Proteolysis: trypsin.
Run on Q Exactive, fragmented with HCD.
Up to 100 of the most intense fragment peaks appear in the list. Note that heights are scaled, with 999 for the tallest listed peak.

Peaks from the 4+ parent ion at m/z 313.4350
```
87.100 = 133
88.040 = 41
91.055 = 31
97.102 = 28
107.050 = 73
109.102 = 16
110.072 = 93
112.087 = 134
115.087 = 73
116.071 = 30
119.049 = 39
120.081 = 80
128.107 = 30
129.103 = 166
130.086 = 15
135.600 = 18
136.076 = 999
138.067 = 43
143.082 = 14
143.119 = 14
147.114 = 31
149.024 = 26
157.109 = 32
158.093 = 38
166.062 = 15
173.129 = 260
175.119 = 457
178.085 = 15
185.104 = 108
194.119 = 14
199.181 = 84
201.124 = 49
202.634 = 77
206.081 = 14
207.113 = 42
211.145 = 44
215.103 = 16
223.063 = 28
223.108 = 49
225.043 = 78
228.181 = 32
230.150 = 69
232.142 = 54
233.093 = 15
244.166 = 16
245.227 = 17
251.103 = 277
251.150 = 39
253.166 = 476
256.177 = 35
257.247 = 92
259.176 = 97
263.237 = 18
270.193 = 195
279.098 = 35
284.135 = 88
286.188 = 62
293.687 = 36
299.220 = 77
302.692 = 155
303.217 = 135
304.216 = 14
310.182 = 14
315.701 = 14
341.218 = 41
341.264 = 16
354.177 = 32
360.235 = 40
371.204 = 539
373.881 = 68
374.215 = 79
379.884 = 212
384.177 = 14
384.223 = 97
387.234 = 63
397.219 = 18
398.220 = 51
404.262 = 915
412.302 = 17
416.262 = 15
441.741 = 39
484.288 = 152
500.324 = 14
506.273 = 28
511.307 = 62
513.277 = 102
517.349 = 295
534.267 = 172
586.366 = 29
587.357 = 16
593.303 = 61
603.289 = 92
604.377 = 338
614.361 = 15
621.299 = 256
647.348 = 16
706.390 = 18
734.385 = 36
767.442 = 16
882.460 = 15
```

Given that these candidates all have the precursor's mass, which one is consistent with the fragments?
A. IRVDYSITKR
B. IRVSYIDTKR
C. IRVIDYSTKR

Option A. Counting the matched b and y ions gives 18 for A, 11 for B and 9 for C.

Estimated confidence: near certain
Marked peaks:
m/z 88.040: imm. D
m/z 112.087: imm. R-NH3
m/z 135.600: b2++
m/z 136.076: imm. Y
m/z 157.109: y1-H2O
m/z 158.093: y1-NH3
m/z 173.129: int. SI-CO
m/z 175.119: y1
m/z 194.119: y3-NH3++
m/z 201.124: int. SI
m/z 202.634: y3++
m/z 215.103: int. VD
m/z 223.108: int. YS-CO
m/z 228.181: int. RV-CO
m/z 230.150: int. TK
m/z 233.093: int. YS-H2O
m/z 251.103: int. YS
m/z 253.166: b2-NH3
m/z 256.177: int. RV
m/z 259.176: y4++
m/z 270.193: b2
m/z 279.098: int. DY
m/z 286.188: y2-NH3
m/z 293.687: y5-H2O++
m/z 302.692: y5++
m/z 303.217: y2
m/z 341.264: a3
m/z 371.204: int. RVD
m/z 379.884: y9+++
m/z 384.223: y6++
m/z 387.234: y3-NH3
m/z 404.262: y3
m/z 441.741: y7++
m/z 484.288: b4
m/z 500.324: y4-NH3
m/z 517.349: y4
m/z 534.267: int. RVDY
m/z 586.366: y5-H2O
m/z 587.357: y5-NH3
m/z 604.377: y5
m/z 647.348: b5
m/z 706.390: a6
m/z 734.385: b6
m/z 767.442: y6
m/z 882.460: y7